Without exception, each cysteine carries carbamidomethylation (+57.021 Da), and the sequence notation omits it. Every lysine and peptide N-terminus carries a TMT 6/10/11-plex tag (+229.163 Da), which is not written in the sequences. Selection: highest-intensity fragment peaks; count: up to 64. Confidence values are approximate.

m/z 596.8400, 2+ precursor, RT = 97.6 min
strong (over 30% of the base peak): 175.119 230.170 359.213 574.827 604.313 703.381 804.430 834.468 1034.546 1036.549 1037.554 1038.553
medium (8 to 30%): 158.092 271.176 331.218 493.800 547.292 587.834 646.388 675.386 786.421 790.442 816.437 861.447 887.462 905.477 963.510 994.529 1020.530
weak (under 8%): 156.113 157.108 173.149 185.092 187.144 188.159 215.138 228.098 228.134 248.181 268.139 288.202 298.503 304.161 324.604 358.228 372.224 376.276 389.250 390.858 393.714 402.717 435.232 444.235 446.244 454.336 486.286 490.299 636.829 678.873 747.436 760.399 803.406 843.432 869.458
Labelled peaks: 175.119 y1 +R; 288.202 y2 +L; 389.250 y3 +T; 490.299 y4 +T; 646.388 y6 +GV; 747.436 y7 +T; 834.468 y8 +S; 359.213 b1 +E; 446.244 b2 +S; 547.292 b3 +T; 604.313 b4 +G; 703.381 b5 +V; 804.430 b6 +T; 905.477 b7 +T; 157.108 y1-H2O; 158.092 y1-NH3; 271.176 y2-NH3; 372.224 y3-NH3; 786.421 b6-H2O; 887.462 b7-H2O; 331.218 a1; 675.386 a5; 587.834 parent-H2O^2; 187.144 int TL-CO; 215.138 int TL; 230.170 intact tag
Leading candidate: ESTGVTTLR (confidence 99%)
Modifications: only the fixed ones
Elemental formula: C47[13C]4H90N13[15N]O18
Mass error: -0.6 ppm
Backbone bonds with an ion: 8 of 8
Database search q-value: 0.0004
Precursor neutral mass: 1191.665 Da

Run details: The biological material was derived from Homo sapiens. The sample: material: lung tissue; clinical group: never-smoker lung adenocarcinoma without EGFR or ALK alteration; extract: tryptic peptides, high-pH reversed-phase fraction, global proteome; fraction: 22. Cleaved with trypsin. MS instrument: Q Exactive | fragmentation: HCD.